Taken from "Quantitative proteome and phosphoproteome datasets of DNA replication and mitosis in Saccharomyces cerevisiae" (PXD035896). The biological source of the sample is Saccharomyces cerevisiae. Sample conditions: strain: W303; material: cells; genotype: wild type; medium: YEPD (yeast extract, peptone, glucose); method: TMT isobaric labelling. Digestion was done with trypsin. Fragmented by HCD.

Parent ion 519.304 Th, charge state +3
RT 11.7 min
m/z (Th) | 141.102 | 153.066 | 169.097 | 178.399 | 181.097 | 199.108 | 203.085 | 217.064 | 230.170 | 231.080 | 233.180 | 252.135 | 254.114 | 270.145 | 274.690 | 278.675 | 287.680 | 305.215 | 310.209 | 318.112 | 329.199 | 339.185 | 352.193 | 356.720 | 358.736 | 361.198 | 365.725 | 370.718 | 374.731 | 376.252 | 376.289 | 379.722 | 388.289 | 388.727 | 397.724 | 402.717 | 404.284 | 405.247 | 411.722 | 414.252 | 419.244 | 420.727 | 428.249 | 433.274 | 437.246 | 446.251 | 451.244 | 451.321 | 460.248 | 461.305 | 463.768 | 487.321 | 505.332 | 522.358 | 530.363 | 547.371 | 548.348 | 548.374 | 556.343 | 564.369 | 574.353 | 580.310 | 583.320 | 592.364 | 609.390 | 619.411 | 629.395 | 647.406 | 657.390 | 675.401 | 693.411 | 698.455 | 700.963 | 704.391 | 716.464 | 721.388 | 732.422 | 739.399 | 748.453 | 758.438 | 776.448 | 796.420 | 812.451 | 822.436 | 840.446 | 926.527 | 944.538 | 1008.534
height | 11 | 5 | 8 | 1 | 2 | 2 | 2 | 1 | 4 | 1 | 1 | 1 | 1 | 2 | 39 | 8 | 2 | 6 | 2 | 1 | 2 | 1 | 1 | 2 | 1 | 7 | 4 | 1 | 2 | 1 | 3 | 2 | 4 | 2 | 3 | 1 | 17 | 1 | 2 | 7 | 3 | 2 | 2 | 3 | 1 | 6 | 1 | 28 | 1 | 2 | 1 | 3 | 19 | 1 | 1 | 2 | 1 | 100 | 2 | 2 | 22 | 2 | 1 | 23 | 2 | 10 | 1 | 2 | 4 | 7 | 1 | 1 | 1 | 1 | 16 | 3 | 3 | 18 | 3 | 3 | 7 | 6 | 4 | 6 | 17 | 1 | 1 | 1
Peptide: [TMTpro]-VTSM[Oxidation]TPAPK[TMTpro]
Reliability: 0.99
Calculated mass: 1554.8937 Da
Share of listed intensity explained: 74%
Bonds covered: 8 of 8
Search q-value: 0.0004
Precursor neutral mass: 1554.890 Da
Residues whose order the peaks leave open: none
Peak assignments: y1 = 451.321 | y2 = 548.374 | y2++ = 274.690 | y3 = 619.411 | y3++ = 310.209 | y4 = 716.464 | y4++ = 358.736 | b1 = 404.284 | b2 = 505.332 | b3 = 592.364 | b4 = 739.399 | b5 = 840.446 | b7 = 1008.534 | y2-H2O = 530.363 | y4-H2O = 698.455 | b2-H2O = 487.321 | b3-H2O = 574.353 | b4-CH4SO = 675.401 | b4-H2O = 721.388 | b5-CH4SO = 776.448 | b5-H2O = 822.436 | b7-CH4SO = 944.538 | a1 = 376.289 | a3 = 564.369 | a5 = 812.451 | PA-CO internal = 141.102 | PA internal = 169.097 | TP-H2O internal = 181.097 | TP internal = 199.108 | TPA-H2O internal = 252.135 | TPA internal = 270.145 | intact tag = 305.215